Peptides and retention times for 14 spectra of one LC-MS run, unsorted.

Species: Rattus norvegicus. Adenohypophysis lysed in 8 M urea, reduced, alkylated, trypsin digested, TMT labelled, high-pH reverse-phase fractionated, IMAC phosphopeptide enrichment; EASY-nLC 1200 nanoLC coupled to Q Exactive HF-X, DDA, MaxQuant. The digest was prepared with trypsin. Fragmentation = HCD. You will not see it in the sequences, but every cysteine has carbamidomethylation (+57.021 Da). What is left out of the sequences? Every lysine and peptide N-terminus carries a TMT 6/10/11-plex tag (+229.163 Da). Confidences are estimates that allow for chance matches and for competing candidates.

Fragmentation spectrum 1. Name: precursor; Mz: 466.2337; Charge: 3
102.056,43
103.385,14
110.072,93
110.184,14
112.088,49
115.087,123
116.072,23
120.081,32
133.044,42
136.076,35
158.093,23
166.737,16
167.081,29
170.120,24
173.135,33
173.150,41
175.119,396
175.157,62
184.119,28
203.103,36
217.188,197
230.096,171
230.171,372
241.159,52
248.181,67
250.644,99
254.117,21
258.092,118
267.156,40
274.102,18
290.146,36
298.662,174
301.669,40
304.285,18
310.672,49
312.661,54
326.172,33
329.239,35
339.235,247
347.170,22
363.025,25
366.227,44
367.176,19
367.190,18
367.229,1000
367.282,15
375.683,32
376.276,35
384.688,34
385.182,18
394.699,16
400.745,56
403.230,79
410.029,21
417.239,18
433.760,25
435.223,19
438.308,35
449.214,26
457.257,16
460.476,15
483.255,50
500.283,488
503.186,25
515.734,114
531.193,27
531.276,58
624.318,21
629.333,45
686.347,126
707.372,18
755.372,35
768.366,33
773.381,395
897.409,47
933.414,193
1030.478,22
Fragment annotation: 175.119 = y1, 290.146 = y2, 403.230 = y3, 500.283 = y4, 250.644 = y4^2+, 629.333 = y5, 686.347 = y6, 773.381 = y7, 933.414 = y8, 515.734 = y9^2+, 367.229 = b1, 184.119 = b1^2+, 624.318 = b3, 312.661 = b3^2+, 768.366 = b5, 384.688 = b5^2+, 897.409 = b6, 449.214 = b6^2+, 158.093 = y1-17, 483.255 = y4-17, 755.372 = y7-18, 347.170 = b4-18^2+, 375.683 = b5-18^2+, 339.235 = a1, 230.096 = int(PC-28), 258.092 = int(PC), 274.102 = int(SGE), 326.172 = int(PLD), 102.056 = E immonium, 110.072 = H immonium, 112.088 = R-17 immonium, 133.044 = C(cam) immonium, 230.171 = cleaved tag
Putative IDs:
- HPCSGEPLDR (prob. 0.99)
Elution time: 11.1 minutes

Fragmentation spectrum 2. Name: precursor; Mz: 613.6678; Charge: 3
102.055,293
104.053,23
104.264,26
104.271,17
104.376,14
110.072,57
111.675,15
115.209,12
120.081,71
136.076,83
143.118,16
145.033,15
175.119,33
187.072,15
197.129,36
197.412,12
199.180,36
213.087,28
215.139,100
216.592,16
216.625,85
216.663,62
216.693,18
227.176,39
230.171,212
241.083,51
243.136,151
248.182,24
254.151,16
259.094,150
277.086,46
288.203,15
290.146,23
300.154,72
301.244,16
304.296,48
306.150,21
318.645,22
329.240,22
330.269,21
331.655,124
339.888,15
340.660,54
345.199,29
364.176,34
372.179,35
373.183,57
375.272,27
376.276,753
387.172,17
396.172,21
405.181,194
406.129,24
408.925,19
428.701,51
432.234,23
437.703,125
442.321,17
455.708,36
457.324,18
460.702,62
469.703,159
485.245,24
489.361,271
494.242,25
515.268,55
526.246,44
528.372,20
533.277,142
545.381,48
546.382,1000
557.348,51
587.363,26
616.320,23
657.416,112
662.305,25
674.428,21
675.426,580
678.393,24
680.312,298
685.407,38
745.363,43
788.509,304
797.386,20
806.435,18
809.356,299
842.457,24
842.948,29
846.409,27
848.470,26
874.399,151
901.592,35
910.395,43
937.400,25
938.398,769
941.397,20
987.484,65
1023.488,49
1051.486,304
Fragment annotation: 376.276 = y1, 489.361 = y2, 546.382 = y3, 675.426 = y4, 788.509 = y5, 901.592 = y6, 345.199 = b1, 432.234 = b2, 533.277 = b3, 680.312 = b4, 809.356 = b5, 938.398 = b6, 1051.486 = b7, 528.372 = y3-18, 657.416 = y4-18, 515.268 = b3-18, 662.305 = b4-18, 745.363 = b5-64, 874.399 = b6-64, 987.484 = b7-64, 1023.488 = a7, 187.072 = int(EG), 199.180 = int(IL-28), 215.139 = int(EI-28), 227.176 = int(IL), 241.083 = int(EE-18), 243.136 = int(EI), 259.094 = int(EE), 277.086 = int(M[Oxidation]E), 300.154 = int(LEG), 372.179 = int(EEI), 406.129 = int(M[Oxidation]EE), 102.055 = E immonium, 104.053 = M immonium, 230.171 = cleaved tag
Putative IDs:
- DSTM[Oxidation]EEILEGLK (prob. 0.99)
Elution time: 45.3 minutes

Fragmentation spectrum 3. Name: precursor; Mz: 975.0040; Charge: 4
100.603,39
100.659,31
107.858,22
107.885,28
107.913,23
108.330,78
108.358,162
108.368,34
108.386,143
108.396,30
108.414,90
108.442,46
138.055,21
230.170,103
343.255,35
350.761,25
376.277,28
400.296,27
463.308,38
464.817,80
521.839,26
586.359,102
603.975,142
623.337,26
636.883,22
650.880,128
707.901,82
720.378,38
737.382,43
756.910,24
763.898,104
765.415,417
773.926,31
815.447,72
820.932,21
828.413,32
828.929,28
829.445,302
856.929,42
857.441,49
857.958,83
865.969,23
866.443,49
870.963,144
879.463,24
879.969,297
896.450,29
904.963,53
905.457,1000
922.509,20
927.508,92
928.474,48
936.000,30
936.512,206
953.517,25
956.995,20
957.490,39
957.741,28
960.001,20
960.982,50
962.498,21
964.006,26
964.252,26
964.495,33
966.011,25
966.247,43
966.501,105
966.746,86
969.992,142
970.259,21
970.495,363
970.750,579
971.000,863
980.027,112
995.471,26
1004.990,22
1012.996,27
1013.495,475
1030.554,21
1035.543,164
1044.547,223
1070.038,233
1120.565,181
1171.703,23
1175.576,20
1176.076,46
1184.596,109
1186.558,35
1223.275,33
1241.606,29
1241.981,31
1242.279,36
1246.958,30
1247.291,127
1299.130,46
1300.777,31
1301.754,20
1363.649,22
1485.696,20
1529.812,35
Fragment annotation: 376.277 = y1, 463.308 = y2, 623.337 = y3, 737.382 = y4, 995.471 = y6, 720.378 = y8^2+, 763.898 = y9^2+, 828.413 = y10^2+, 856.929 = y11^2+, 905.457 = y12^2+, 603.975 = y12^3+, 1013.495 = y14^2+, 1070.038 = y15^2+, 1120.565 = y16^2+, 1184.596 = y17^2+, 1299.130 = y19^2+, 1363.649 = y20^2+, 343.255 = b1, 350.761 = b2^2+, 400.296 = b3^2+, 464.817 = b4^2+, 521.839 = b5^2+, 1171.703 = b6, 586.359 = b6^2+, 650.880 = b7^2+, 707.901 = b8^2+, 1529.812 = b9, 765.415 = b9^2+, 829.445 = b10^2+, 879.969 = b11^2+, 936.512 = b12^2+, 980.027 = b13^2+, 1044.547 = b14^2+, 896.450 = y12-18^2+, 960.982 = y13-18^2+, 1004.990 = y14-17^2+, 1175.576 = y17-18^2+, 1176.076 = y17-17^2+, 756.910 = b9-17^2+, 820.932 = b10-17^2+, 870.963 = b11-18^2+, 927.508 = b12-18^2+, 1035.543 = b14-18^2+, 970.495 = precursor-18^4+, 970.750 = precursor-17^4+, 815.447 = int(PGESSK), 230.170 = cleaved tag, 971.000 = precursor-17^4+ 13C
Putative IDs:
- IKVENEENDQTLSEPGESSKEENCSK (prob. 0.99)
Elution time: 28.2 minutes

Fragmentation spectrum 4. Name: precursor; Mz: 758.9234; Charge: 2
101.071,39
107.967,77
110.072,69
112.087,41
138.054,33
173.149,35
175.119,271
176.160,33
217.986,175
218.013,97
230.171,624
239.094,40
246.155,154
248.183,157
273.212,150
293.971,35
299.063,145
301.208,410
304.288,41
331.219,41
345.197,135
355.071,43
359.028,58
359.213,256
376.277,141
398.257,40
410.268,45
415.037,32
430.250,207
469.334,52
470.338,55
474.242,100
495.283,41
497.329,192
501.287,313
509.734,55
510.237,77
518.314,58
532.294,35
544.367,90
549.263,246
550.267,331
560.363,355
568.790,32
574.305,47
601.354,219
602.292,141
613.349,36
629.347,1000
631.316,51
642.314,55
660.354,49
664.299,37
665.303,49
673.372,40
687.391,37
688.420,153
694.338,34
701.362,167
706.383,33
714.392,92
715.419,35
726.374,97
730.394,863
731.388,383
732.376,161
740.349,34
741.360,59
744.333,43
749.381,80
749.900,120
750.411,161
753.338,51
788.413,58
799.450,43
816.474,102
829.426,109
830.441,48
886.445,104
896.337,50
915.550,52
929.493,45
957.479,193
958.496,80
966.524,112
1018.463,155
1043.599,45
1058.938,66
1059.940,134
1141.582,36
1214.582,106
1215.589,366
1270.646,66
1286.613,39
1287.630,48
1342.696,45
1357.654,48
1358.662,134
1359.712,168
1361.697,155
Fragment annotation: 376.277 = y1, 560.363 = y3, 688.420 = y5, 816.474 = y6, 915.550 = y7, 1043.599 = y8, 345.197 = b1, 474.242 = b2, 602.292 = b3, 701.362 = b4, 829.426 = b5, 886.445 = b6, 957.479 = b7, 1141.582 = b9, 799.450 = y6-17, 574.305 = a3, 673.372 = a4, 929.493 = a7, 750.411 = precursor-17^2+, 101.071 = Q immonium, 230.171 = cleaved tag
Putative IDs:
- DEQVQGAPSK (prob. 0.99)
Elution time: 18.2 minutes

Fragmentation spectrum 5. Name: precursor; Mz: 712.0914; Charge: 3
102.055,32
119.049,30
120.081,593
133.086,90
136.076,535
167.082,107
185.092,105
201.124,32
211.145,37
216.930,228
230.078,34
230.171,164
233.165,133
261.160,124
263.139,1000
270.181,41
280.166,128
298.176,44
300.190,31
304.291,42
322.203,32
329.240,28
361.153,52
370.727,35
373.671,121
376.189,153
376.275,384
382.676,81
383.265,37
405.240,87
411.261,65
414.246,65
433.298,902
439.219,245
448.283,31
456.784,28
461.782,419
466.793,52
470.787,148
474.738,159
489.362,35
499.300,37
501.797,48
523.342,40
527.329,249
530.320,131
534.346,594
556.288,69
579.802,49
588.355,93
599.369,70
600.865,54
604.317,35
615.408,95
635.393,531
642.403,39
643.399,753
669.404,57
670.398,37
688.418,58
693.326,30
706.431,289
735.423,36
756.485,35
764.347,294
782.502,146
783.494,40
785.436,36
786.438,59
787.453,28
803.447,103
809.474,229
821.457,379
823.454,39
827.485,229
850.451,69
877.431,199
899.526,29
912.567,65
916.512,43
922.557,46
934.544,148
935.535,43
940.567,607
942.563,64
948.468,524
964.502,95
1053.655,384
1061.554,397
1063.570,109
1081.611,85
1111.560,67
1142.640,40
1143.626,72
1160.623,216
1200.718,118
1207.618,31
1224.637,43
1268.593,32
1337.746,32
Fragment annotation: 376.275 = y1, 433.298 = y2, 534.346 = y3, 635.393 = y4, 706.431 = y5, 821.457 = y6, 934.544 = y7, 1081.611 = y8, 329.240 = b1, 530.320 = b3, 643.399 = b4, 827.485 = b6, 940.567 = b7, 1053.655 = b8, 1200.718 = b9, 688.418 = y5-18, 803.447 = y6-18, 809.474 = b6-18, 922.557 = b7-18, 615.408 = a4, 912.567 = a7, 167.082 = int(PS-18), 185.092 = int(PS), 201.124 = int(SL), 211.145 = int(IP), 233.165 = int(IF-28), 261.160 = int(IF), 280.166 = int(IPS-18), 298.176 = int(IPS), 376.189 = int(FLD), 411.261 = int(IPSL), 120.081 = F immonium, 230.171 = cleaved tag
Putative IDs:
- VSNIPSLIFLDATTGK (prob. 0.99)
Elution time: 54.3 minutes

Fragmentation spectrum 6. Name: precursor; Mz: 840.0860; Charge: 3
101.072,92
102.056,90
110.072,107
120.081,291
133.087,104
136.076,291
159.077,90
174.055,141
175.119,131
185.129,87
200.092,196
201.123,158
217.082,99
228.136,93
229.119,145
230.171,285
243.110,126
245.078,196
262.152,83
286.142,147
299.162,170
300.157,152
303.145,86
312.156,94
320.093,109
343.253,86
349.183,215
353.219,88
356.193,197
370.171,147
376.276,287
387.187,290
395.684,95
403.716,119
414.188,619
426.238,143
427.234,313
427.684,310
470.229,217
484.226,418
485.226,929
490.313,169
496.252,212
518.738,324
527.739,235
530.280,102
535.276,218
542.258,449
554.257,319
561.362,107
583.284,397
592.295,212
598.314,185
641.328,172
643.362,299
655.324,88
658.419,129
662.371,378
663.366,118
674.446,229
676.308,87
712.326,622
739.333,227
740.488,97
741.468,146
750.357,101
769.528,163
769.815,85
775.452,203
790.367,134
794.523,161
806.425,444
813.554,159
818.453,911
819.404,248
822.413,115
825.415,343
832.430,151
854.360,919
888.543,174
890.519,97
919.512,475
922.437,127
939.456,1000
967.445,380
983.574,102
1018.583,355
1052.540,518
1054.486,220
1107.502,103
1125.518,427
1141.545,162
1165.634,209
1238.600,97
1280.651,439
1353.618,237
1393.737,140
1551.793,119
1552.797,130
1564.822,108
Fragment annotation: 175.119 = y1, 262.152 = y2, 349.183 = y3, 496.252 = y4, 583.284 = y5, 712.326 = y6, 825.415 = y7, 939.456 = y8, 470.229 = y8^2+, 1052.540 = y9, 1165.634 = y10, 1280.651 = y11, 1393.737 = y12, 1551.793 = y14, 535.276 = b3, 592.295 = b4, 739.333 = b5, 854.360 = b6, 967.445 = b7, 1054.486 = b8, 1125.518 = b9, 1238.600 = b10, 1353.618 = b11, 922.437 = y8-17, 790.367 = b6-64, 1107.502 = b9-18, 300.157 = int(AID), 320.093 = int(GM[Oxidation]D), 387.187 = int(DISA), 102.056 = E immonium, 120.081 = F immonium, 230.171 = cleaved tag, 1552.797 = y14 13C
Putative IDs:
- SSMGM[Oxidation]DISAIDLINIESFSSR (prob. 0.99)
Elution time: 51.5 minutes

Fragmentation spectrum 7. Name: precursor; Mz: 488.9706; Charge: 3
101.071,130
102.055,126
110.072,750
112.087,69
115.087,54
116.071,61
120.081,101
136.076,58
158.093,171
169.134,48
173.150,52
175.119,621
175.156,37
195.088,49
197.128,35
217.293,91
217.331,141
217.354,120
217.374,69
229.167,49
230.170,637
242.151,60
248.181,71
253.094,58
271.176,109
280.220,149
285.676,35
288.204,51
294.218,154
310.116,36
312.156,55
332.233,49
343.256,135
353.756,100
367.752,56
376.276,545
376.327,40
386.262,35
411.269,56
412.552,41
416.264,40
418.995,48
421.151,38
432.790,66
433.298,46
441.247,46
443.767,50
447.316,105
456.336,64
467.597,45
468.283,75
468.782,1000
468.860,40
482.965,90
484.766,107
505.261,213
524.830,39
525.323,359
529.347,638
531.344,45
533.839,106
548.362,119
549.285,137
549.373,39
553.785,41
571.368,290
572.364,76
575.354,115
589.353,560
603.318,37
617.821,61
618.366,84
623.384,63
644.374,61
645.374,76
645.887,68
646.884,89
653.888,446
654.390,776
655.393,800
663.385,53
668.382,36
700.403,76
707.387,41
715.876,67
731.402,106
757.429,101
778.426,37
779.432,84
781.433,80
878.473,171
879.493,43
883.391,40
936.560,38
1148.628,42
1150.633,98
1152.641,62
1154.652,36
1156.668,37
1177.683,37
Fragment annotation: 175.119 = y1, 288.204 = y2, 416.264 = y3, 529.347 = y4, 644.374 = y5, 731.402 = y6, 878.473 = y7, 294.218 = b1^2+, 367.752 = b2^2+, 411.269 = b3^2+, 936.560 = b4, 468.782 = b4^2+, 525.323 = b5^2+, 589.353 = b6^2+, 158.093 = y1-17, 271.176 = y2-17, 482.965 = precursor-18^3+, 101.071 = Q immonium, 112.087 = R-17 immonium, 120.081 = F immonium, 230.170 = cleaved tag
Putative IDs:
- KFSDIQIR (prob. 0.99)
Elution time: 32.4 minutes

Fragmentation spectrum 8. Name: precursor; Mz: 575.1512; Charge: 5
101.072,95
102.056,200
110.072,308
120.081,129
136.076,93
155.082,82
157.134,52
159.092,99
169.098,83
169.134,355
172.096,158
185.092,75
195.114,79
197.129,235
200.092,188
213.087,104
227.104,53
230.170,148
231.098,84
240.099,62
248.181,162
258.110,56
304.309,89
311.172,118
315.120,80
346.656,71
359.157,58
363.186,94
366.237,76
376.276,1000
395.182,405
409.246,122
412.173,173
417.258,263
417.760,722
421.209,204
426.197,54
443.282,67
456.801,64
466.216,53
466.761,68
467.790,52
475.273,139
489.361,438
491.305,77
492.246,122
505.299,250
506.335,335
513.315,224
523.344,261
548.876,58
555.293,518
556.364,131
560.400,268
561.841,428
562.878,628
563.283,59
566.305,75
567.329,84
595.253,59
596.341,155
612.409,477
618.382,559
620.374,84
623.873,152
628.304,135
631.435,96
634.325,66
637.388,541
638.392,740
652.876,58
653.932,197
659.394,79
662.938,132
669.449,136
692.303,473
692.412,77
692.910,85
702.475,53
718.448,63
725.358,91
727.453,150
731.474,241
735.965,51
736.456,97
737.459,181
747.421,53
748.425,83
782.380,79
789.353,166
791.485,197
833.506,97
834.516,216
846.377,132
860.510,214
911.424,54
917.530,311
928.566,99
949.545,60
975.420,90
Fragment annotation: 376.276 = y1, 489.361 = y2, 560.400 = y3, 631.435 = y4, 702.475 = y5, 928.566 = y7, 513.315 = y8^2+, 561.841 = y9^2+, 456.801 = b4^2+, 506.335 = b5^2+, 562.878 = b6^2+, 612.409 = b7^2+, 662.938 = b8^2+, 727.453 = b9^2+, 791.485 = b10^2+, 653.932 = b8-18^2+, 718.448 = b9-18^2+, 359.157 = int(TEQ), 421.209 = int(PPPE), 426.197 = int(EQPA), 492.246 = int(PPPEA), 563.283 = int(PPPEAA), 101.072 = Q immonium, 102.056 = E immonium, 230.170 = cleaved tag
Putative IDs:
- KVEPVLVTEQPAPPPEAAALK (prob. 0.99)
Elution time: 44.7 minutes

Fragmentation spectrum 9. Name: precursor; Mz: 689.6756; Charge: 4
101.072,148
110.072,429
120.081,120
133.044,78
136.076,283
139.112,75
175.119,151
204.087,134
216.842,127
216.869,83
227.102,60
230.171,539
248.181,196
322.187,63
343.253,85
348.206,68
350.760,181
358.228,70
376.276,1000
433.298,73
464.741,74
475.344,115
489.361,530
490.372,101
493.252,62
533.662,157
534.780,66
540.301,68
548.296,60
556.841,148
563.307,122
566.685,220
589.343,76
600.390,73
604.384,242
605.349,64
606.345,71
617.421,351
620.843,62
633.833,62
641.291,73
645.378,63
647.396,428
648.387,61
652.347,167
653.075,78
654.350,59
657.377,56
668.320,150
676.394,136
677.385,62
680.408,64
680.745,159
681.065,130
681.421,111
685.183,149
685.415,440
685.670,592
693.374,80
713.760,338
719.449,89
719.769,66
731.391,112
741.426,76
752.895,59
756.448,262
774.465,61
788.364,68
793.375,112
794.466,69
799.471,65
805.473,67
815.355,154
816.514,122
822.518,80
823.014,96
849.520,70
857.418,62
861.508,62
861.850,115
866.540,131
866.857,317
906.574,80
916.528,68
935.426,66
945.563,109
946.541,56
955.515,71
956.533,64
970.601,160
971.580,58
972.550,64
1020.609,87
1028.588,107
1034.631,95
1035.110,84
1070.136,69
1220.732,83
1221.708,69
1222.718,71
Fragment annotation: 376.276 = y1, 489.361 = y2, 617.421 = y3, 816.514 = y5, 945.563 = y6, 822.518 = y10^2+, 1028.588 = y14^2+, 343.253 = b1, 350.760 = b2^2+, 556.841 = b6^2+, 533.662 = b8^3+, 849.520 = b9^2+, 566.685 = b9^3+, 604.384 = b10^3+, 970.601 = b11^2+, 647.396 = b11^3+, 1034.631 = b12^2+, 1070.136 = b13^2+, 713.760 = b13^3+, 756.448 = b14^3+, 600.390 = y3-17, 685.415 = precursor-17^4+, 101.072 = Q immonium, 230.171 = cleaved tag, 685.670 = precursor-17^4+ 13C, 823.014 = y10^2+ 13C
Putative IDs:
- LKPAEDKEVLEQAQIK (prob. 0.99)
Elution time: 39.4 minutes

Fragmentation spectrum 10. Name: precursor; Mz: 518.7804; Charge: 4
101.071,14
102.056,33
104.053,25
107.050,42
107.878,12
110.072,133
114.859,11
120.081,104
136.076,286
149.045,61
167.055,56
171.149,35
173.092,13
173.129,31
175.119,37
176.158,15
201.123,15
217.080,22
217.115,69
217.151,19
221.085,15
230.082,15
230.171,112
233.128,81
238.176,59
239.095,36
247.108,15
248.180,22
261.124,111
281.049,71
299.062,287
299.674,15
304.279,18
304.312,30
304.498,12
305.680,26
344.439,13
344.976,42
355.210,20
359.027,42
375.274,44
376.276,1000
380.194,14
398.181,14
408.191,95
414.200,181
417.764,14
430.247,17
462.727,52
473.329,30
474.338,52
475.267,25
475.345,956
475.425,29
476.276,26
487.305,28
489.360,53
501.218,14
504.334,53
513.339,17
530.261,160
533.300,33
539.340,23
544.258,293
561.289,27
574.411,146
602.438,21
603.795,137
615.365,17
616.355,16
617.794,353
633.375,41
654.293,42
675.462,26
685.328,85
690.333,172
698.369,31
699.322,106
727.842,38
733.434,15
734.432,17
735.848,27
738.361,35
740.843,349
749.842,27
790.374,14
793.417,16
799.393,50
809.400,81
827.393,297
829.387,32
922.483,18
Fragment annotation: 376.276 = y1, 475.345 = y2, 238.176 = y2^2+, 574.411 = y3, 675.462 = y4, 430.247 = b2, 561.289 = b3, 690.333 = b4, 827.393 = b5, 414.200 = b5^2+, 462.727 = b6^2+, 544.258 = b7^2+, 617.794 = b8^2+, 699.322 = b9^2+, 749.842 = b10^2+, 740.843 = b10-18^2+, 790.374 = b11-18^2+, 533.300 = a3, 799.393 = a5, 173.129 = int(TV-28), 201.123 = int(TV), 233.128 = int(PY-28), 261.124 = int(PY), 398.181 = int(HPY), 408.191 = int(PYF), 102.056 = E immonium, 104.053 = M immonium, 110.072 = H immonium, 120.081 = F immonium, 136.076 = Y immonium, 230.171 = cleaved tag
Putative IDs:
- EAMEHPYFYTVVK (prob. 0.99)
Elution time: 42.4 minutes

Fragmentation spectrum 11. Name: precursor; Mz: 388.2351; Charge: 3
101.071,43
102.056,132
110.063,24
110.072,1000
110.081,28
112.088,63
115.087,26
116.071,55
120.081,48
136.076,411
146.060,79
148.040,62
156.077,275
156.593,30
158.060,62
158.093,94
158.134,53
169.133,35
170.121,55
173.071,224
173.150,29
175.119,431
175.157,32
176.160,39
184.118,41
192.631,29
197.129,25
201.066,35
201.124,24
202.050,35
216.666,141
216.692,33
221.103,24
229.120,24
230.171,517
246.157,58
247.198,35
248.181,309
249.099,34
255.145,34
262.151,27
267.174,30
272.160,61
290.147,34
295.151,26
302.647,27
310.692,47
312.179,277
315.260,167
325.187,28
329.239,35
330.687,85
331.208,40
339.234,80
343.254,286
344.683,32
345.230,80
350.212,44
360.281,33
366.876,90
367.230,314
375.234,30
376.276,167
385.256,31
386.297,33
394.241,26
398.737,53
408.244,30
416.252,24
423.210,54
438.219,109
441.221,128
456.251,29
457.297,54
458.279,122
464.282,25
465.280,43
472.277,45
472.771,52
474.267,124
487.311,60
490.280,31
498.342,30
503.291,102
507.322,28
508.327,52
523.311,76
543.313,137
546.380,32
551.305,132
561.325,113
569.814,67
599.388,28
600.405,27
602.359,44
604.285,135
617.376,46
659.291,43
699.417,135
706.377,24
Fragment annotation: 175.119 = y1, 262.151 = y2, 375.234 = y3, 503.291 = y4, 602.359 = y5, 699.417 = y6, 350.212 = y6^2+, 398.737 = y7^2+, 367.230 = b1, 184.118 = b1^2+, 464.282 = b2, 158.093 = y1-17, 339.234 = a1, 325.187 = int(PVQ), 101.071 = Q immonium, 110.072 = H immonium, 112.088 = R-17 immonium, 230.171 = cleaved tag
Putative IDs:
- HPPVQLSR (prob. 0.99)
Elution time: 17.2 minutes

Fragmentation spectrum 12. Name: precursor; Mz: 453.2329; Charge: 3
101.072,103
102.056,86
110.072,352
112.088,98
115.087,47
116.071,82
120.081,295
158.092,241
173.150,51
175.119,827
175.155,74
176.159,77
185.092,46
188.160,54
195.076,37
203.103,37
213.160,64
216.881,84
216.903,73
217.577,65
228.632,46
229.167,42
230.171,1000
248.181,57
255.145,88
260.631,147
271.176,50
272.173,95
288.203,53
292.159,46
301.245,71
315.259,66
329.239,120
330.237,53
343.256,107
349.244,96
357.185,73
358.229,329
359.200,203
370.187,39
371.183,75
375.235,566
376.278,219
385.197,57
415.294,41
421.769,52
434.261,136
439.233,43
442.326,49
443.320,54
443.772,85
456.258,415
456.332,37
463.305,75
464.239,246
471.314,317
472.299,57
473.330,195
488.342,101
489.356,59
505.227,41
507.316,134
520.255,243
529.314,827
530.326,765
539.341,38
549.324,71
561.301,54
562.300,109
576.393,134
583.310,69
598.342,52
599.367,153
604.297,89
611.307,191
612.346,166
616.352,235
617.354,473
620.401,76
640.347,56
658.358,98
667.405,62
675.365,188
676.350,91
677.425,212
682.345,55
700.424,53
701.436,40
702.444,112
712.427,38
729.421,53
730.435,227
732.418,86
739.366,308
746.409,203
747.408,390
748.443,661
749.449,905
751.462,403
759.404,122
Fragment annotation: 175.119 = y1, 520.255 = y4, 260.631 = y4^2+, 676.350 = y6, 464.239 = b2, 611.307 = b3, 682.345 = b4, 739.366 = b5, 158.092 = y1-17, 203.103 = y3-18^2+, 456.258 = y4-64, 228.632 = y4-64^2+, 612.346 = y6-64, 675.365 = b5-64, 583.310 = a3, 112.088 = R-17 immonium, 120.081 = F immonium, 230.171 = cleaved tag
Putative IDs:
- SM[Oxidation]FAGVPTM[Oxidation]R (prob. 0.99)
Elution time: 24.6 minutes

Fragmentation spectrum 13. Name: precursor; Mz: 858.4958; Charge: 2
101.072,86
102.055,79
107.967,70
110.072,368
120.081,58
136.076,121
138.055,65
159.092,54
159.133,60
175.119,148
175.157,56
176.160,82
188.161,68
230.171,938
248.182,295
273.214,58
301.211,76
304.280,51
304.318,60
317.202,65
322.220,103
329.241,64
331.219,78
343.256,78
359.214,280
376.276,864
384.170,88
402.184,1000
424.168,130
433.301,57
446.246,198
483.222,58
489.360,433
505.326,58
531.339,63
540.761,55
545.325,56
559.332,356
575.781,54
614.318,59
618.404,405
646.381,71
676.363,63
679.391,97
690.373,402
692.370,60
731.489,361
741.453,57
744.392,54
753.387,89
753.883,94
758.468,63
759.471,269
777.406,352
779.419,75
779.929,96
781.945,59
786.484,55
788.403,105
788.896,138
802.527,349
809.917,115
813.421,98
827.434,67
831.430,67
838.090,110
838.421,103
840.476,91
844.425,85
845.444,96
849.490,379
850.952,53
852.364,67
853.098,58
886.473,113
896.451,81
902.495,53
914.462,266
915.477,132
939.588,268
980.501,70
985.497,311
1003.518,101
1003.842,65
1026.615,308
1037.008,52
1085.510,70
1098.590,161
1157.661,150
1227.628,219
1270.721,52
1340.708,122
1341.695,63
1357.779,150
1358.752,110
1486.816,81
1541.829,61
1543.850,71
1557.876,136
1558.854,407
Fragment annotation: 376.276 = y1, 489.360 = y2, 618.404 = y3, 731.489 = y4, 802.527 = y5, 939.588 = y6, 1026.615 = y7, 1157.661 = y8, 1357.779 = y10, 679.391 = y10^2+, 359.214 = b1, 446.246 = b2, 559.332 = b3, 690.373 = b4, 777.406 = b5, 914.462 = b6, 985.497 = b7, 1098.590 = b8, 1227.628 = b9, 614.318 = b9^2+, 1340.708 = b10, 896.451 = b6-18, 331.219 = a1, 531.339 = a3, 886.473 = a6, 849.490 = precursor-18^2+, 102.055 = E immonium, 110.072 = H immonium, 230.171 = cleaved tag
Putative IDs:
- ESLMSHAIELK (prob. 0.99)
Elution time: 41.0 minutes

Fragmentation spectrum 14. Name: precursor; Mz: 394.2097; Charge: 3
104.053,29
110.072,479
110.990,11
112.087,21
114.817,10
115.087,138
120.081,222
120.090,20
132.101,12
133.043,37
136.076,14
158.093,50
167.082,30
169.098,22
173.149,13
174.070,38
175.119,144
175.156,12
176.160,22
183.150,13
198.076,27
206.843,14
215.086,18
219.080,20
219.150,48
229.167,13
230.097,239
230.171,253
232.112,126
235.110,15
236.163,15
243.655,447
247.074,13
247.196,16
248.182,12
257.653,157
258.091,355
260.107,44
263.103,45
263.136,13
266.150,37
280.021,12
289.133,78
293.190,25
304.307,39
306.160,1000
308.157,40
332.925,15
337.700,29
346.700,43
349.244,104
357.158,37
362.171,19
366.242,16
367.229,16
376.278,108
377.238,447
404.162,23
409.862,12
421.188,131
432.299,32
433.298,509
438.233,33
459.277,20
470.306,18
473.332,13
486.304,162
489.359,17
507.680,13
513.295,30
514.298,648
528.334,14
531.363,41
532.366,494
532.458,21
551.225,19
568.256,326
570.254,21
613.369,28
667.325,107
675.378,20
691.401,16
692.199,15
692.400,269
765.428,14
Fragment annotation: 175.119 = y1, 306.160 = y2, 421.188 = y3, 568.256 = y4, 667.325 = y5, 377.238 = b1, 514.298 = b2, 257.653 = b2^2+, 613.369 = b3, 438.233 = b5^2+, 158.093 = y1-17, 289.133 = y2-17, 404.162 = y3-17, 551.225 = y4-17, 349.244 = a1, 486.304 = a2, 219.080 = int(DM-28), 235.110 = int(FD-28), 247.074 = int(DM), 263.103 = int(FD), 362.171 = int(VFD), 104.053 = M immonium, 110.072 = H immonium, 112.087 = R-17 immonium, 120.081 = F immonium, 230.171 = cleaved tag
Putative IDs:
- FHVFDMR (prob. 0.99)
Elution time: 38.3 minutes